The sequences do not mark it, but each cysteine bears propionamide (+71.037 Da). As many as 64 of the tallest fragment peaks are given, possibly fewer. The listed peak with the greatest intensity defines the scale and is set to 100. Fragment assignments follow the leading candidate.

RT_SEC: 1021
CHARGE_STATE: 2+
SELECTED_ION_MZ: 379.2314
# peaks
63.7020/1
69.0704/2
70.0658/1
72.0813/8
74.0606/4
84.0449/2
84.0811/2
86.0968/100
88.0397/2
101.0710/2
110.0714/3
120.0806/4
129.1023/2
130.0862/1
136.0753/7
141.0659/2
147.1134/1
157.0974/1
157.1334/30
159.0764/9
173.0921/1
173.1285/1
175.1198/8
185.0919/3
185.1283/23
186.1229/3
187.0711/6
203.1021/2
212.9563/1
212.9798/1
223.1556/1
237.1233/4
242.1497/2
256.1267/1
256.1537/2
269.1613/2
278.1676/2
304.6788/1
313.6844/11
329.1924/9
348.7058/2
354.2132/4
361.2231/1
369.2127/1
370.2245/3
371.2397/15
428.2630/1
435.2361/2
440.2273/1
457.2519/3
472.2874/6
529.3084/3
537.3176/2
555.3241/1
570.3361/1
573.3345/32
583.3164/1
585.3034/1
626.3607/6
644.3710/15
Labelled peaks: 175.1198 is y_1, 371.2397 is y_3, 472.2874 is y_4, 573.3345 is y_5, 644.3710 is y_6, 185.1283 is b_2, 354.2132 is y_3-NH3, 555.3241 is y_5-H2O, 278.1676 is y_5-H2O^2, 626.3607 is y_6-H2O, 313.6844 is y_6-H2O^2, 369.2127 is b_4-H2O, 157.1334 is a_2, 370.2245 is precursor-H2O^2, 173.0921 is int. AT, 185.0919 is int. TT-H2O, 203.1021 is int. TT, 70.0658 is immonium P, 72.0813 is immonium V, 74.0606 is immonium T, 86.0968 is immonium L/I
Proposed peptide: IATTPVR (high, 99%)
Formula: C33H60N10O10
Backbone bonds with an ion: 5 of 6
Protein's organism: Bos taurus
Measured neutral mass: 756.448 Da

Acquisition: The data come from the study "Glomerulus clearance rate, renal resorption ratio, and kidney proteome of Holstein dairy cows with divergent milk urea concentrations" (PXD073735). The sample analysed here came from Bos taurus. Sample details: strain: German Holstein; material: kidney cortex and medulla; medium: total mixed ration, 15% crude protein. Enzyme used for proteolysis: trypsin. Mass spectrometer: Q Exactive HF.